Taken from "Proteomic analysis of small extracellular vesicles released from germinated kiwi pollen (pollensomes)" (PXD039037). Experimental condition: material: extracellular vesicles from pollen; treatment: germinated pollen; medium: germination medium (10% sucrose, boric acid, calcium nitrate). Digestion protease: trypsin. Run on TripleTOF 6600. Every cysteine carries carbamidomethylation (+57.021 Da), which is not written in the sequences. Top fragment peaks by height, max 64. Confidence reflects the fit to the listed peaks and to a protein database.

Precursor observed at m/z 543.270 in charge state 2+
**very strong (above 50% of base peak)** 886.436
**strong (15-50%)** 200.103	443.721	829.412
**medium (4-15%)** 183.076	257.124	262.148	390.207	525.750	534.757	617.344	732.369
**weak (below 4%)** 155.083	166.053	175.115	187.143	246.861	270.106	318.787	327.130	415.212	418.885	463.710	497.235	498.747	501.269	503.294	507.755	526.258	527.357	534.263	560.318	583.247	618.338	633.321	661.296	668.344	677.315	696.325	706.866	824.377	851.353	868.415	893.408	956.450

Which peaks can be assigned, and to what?
- 183.076: b(2)-NH3+
- 200.103: b(2)+
- 257.124: b(3)+
- 262.148: y(2)+
- 270.106: internal GPD
- 327.130: internal GPDG
- 390.207: y(4)+
- 415.212: y(9)++
- 443.721: y(10)++
- 497.235: internal PDGGIG
- 498.747: y(11)-H2O++
- 503.294: y(5)+
- 507.755: y(11)++
- 534.263: prec-H2O++
- 534.757: prec-NH3++
- 560.318: y(6)+
- 583.247: b(7)+
- 617.344: y(7)+
- 696.325: b(8)+
- 732.369: y(8)+
- 824.377: b(10)+
- 829.412: y(9)+
- 868.415: y(10)-H2O+
- 886.436: y(10)+
- 893.408: b(11)-H2O+

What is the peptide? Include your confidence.
AQGPDGGIGASR [99%]

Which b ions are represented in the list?
b2, b3, b7, b8 and b10.

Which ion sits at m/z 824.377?
m/z 824.377 is assigned as b(10)+, that is, the first 10 residues (AQGPDGGIGA), charge 1+.